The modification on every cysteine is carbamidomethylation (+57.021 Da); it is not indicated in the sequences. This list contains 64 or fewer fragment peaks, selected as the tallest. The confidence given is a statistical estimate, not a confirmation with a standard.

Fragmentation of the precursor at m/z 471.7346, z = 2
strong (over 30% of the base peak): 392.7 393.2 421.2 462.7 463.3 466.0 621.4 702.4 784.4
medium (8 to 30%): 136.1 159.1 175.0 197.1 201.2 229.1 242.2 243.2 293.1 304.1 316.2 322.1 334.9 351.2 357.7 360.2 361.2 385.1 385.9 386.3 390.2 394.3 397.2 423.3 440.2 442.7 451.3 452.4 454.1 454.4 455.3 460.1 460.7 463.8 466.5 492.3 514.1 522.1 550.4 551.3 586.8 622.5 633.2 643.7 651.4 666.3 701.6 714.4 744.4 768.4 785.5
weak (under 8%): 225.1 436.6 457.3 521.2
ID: ASYAEFVR [99%]
PTMs: none | Chemical formula: C43H63N11O13 | Theoretical neutral mass: 941.4607 Da | Share of listed intensity explained: 36% | Bonds covered: 6 of 7 | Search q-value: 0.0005 | Source protein: THO complex subunit 2 (AB1Y20_013522, A0AB34IG36) | Location: 1136-1143 | Organism: Prymnesium parvum | Observed mass: 941.455 Da | Order not fixed by the main ion series: F6-V7
Assigned peaks: y1 at 175.0, y3 at 421.2, y4 at 550.4, y5 at 621.4, y6 at 784.4, y6²⁺ at 392.7, y7²⁺ at 436.6, b2 at 159.1, b3 at 322.1, b4 at 393.2, b5 at 522.1, b7 at 768.4, b3-H2O at 304.1, precursor-H2O²⁺ at 462.7, Y immonium at 136.1, b4 M+1 at 394.3, y4 M+1 at 551.3, y5 M+1 at 622.5, y6 M+1 at 785.5

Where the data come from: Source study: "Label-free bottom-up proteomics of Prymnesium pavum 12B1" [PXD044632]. The material is from Prymnesium parvum. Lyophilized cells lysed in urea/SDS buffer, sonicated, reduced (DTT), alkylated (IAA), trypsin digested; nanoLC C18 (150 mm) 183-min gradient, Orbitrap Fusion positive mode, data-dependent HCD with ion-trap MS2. Recorded for this sample: strain: 12B1; material: lyophilized cell pellet; extract: tryptic peptides (urea/SDS lysate). Protein digestion was performed with trypsin. The peptide ions were fragmented by CID; the mass spectrometer was Orbitrap Fusion. Fragments were measured at unit resolution, so match them within 0.5 m/z.